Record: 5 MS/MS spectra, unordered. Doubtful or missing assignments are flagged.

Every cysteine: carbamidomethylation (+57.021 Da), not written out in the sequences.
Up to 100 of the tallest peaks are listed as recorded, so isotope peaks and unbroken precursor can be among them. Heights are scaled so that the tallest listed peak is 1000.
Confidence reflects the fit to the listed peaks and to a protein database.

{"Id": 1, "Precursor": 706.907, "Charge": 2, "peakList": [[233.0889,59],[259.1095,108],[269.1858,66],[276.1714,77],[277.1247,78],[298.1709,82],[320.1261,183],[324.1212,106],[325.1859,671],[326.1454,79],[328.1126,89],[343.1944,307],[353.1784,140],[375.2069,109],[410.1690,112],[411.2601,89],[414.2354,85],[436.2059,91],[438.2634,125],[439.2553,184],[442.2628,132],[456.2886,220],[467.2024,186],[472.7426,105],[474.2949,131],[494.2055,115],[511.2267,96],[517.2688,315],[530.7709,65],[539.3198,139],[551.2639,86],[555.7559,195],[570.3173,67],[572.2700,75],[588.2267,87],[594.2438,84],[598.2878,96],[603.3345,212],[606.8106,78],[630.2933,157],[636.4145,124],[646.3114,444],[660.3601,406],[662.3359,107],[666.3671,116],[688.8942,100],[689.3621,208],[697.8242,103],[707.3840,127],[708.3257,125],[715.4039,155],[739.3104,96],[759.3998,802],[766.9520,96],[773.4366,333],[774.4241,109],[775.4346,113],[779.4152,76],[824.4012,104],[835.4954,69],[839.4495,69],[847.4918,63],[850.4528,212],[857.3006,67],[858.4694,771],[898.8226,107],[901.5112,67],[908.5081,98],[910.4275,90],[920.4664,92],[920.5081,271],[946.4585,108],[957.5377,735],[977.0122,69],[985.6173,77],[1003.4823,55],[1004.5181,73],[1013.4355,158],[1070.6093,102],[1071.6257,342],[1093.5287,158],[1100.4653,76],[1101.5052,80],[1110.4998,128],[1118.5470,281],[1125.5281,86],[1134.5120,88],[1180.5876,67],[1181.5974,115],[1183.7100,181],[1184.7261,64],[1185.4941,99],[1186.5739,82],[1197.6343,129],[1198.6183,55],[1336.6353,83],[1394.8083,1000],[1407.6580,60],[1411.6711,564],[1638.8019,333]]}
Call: QTIIVVLEN(+0.98)VQR, weak; else QTIIVVLENVQ(+0.98)R, weak
What each peak is for the first candidate:
| m/z | ion |
|---|---|
| 325.1859 | b3-H2O |
| 343.1944 | b3 |
| 438.2634 | b4-H2O |
| 439.2553 | b4-NH3 |
| 456.2886 | b4 |
| 517.2688 | y4 |
| 636.4145 | b6-H2O |
| 646.3114 | y5 |
| 759.3998 | y6 |
| 858.4694 | y7 |
| 957.5377 | y8 |
| 1070.6093 | y9 |
| 1183.7100 | y10 |

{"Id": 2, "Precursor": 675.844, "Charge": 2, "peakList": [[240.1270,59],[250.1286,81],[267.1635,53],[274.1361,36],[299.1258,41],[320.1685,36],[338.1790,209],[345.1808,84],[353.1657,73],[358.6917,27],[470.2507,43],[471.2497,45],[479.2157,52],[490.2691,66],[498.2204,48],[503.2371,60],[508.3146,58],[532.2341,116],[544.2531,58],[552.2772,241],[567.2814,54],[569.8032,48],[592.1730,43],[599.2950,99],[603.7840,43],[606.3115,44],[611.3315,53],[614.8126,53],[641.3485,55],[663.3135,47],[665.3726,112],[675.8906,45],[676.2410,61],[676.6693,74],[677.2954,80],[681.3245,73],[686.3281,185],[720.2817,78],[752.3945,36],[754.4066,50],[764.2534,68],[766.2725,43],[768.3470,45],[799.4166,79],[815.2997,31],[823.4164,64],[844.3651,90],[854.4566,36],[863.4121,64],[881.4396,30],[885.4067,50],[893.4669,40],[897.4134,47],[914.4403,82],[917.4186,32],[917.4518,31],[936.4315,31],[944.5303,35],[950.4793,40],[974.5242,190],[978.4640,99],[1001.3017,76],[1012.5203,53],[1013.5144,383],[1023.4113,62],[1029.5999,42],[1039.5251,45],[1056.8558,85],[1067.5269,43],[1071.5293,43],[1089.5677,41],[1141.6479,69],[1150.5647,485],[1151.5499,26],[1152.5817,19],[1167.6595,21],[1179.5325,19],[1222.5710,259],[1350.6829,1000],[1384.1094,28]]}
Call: SLHVDISEWHK, very strong
Molecular formula: C61H91N17O18; Theoretical neutral mass: 1349.6728 Da; Matched intensity: 48%
What each peak is:
| m/z | ion |
|---|---|
| 320.1685 | b3-H2O |
| 338.1790 | b3 |
| 470.2507 | y3 |
| 552.2772 | b5 |
| 567.2814 | y9-NH3(2+) |
| 599.2950 | y4 |
| 665.3726 | b6 |
| 686.3281 | y5 |
| 752.3945 | b7 |
| 799.4166 | y6 |
| 863.4121 | b8-H2O |
| 881.4396 | b8 |
| 897.4134 | y7-NH3 |
| 914.4403 | y7 |
| 1013.5144 | y8 |
| 1039.5251 | a9 |
| 1067.5269 | b9 |
| 1150.5647 | y9 |
| 1350.6829 | precursor |

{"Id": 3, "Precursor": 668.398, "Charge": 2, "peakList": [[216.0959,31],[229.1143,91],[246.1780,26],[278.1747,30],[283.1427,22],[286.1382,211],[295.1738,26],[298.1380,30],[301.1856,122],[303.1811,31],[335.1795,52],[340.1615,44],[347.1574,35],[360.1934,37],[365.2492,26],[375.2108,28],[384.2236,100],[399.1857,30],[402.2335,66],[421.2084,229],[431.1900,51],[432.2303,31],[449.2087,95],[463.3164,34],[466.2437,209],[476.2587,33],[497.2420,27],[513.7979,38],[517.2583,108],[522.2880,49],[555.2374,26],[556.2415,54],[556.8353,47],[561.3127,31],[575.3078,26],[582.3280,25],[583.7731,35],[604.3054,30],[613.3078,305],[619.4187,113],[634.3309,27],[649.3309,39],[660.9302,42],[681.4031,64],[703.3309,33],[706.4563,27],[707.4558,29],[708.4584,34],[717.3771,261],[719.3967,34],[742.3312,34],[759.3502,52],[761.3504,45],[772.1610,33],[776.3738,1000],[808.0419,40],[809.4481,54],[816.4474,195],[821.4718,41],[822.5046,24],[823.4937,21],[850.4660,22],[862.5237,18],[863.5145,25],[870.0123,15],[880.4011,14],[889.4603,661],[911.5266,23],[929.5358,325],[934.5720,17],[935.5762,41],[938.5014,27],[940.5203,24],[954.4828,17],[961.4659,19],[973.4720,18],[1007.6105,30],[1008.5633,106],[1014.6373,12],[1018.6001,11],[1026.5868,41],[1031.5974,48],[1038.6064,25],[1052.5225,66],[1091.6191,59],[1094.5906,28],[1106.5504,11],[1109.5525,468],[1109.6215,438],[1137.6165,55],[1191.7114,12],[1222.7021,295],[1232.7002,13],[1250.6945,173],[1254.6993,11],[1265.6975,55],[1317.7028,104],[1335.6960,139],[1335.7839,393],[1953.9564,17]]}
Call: ILT(-18.01)PLVSLDTPGK, strong
Molecular formula: C62H106N14O18; Theoretical neutral mass: 1334.7810 Da; Matched intensity: 35%
What each peak is:
| m/z | ion |
|---|---|
| 301.1856 | y3 |
| 384.2236 | y4-H2O |
| 402.2335 | y4 |
| 513.7979 | y10(2+) |
| 517.2583 | y5 |
| 613.3078 | y6-NH3 |
| 619.4187 | b6 |
| 706.4563 | b7 |
| 717.3771 | y7 |
| 816.4474 | y8 |
| 911.5266 | y9-H2O |
| 929.5358 | y9 |
| 934.5720 | b9 |
| 1008.5633 | y10-H2O |
| 1026.5868 | y10 |
| 1091.6191 | y11-H2O |
| 1109.6215 | y11 |
| 1222.7021 | y12 |
| 1335.7839 | precursor |

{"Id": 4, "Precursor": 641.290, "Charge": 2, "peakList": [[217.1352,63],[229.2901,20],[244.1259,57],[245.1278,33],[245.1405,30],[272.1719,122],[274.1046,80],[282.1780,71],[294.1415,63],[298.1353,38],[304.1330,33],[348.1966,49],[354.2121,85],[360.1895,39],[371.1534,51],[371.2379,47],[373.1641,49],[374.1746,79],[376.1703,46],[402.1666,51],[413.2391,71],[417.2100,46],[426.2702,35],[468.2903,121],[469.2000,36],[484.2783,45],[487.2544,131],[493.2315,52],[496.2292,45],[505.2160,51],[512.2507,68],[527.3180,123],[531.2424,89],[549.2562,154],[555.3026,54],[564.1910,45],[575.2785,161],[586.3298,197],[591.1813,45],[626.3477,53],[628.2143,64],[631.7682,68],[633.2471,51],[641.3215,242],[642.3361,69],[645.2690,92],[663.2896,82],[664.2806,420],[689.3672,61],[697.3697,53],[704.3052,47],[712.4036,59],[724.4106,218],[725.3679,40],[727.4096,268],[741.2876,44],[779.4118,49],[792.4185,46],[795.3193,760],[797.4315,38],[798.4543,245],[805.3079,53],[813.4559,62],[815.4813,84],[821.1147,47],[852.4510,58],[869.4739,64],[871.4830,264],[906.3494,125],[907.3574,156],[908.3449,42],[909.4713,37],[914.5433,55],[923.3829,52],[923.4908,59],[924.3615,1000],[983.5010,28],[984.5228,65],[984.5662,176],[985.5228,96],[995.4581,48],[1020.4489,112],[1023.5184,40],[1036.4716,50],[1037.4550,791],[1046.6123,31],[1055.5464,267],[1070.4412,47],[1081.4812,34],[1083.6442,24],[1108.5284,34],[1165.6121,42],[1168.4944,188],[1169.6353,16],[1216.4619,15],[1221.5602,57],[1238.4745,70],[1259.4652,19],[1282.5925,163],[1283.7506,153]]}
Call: LMIEMDGTEN(+0.98)K, strong
Molecular formula: C52H88N12O21S2; Theoretical neutral mass: 1280.5628 Da; Matched intensity: 40%
What each peak is:
| m/z | ion |
|---|---|
| 217.1352 | a2 |
| 274.1046 | internal DGT |
| 374.1746 | internal MIE |
| 487.2544 | b4 |
| 505.2160 | internal MIEM |
| 531.2424 | y5-H2O |
| 549.2562 | y5 |
| 664.2806 | y6 |
| 795.3193 | y7 |
| 906.3494 | y8-H2O |
| 907.3574 | y8-NH3 |
| 924.3615 | y8 |
| 1020.4489 | b9 |
| 1037.4550 | y9 |
| 1168.4944 | y10 |

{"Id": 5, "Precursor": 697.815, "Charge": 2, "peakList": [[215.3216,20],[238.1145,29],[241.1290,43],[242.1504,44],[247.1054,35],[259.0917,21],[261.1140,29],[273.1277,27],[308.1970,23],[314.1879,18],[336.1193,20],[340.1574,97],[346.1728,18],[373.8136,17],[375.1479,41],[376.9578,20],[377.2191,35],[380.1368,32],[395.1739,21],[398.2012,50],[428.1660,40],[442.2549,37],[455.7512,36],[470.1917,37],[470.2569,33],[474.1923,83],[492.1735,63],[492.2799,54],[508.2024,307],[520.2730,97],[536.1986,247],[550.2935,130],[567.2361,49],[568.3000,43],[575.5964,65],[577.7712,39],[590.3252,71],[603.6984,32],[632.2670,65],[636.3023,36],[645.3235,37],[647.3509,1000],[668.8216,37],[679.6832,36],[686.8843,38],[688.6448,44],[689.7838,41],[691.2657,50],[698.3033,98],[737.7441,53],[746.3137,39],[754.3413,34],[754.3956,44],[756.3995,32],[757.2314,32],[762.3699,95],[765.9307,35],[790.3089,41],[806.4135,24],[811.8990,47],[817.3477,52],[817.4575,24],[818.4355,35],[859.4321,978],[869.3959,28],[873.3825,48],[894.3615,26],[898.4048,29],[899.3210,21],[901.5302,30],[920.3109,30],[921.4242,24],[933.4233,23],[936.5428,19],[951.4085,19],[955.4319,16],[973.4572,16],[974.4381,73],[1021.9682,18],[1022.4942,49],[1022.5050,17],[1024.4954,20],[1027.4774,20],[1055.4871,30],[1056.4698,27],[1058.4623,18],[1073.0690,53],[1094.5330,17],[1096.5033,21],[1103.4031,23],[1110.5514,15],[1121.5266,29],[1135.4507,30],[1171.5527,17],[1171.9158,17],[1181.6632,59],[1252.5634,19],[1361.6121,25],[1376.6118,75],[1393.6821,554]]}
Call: GAEDYPDPPIPHS, very strong
Molecular formula: C62H87N15O22; Theoretical neutral mass: 1393.6150 Da; Matched intensity: 46%
What each peak is:
| m/z | ion |
|---|---|
| 308.1970 | internal PPI |
| 340.1574 | y3 |
| 508.2024 | a5 |
| 520.2730 | internal PDPPI |
| 536.1986 | b5 |
| 550.2935 | y5 |
| 647.3509 | y6 |
| 762.3699 | y7 |
| 859.4321 | y8 |
| 1022.4942 | y9 |
| 1027.4774 | a10 |
| 1055.4871 | b10 |

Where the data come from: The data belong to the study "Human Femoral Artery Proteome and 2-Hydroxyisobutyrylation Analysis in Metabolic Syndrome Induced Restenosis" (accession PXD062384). Taxon: Homo sapiens. Tissue ground in liquid nitrogen, lysed in Triton X-100 buffer with protease inhibitors, acetone precipitated, trypsin digested, reduced and alkylated, desalted on Strata X SPE; Khib peptide enrichment for the modification analysis; timsTOF Pro LC-MS/MS. The proteins underwent trypsin digestion. Spectrometer: timsTOF Pro. These are deconvoluted peaks, so an ion of higher charge, the precursor included, can appear at its 1+ m/z.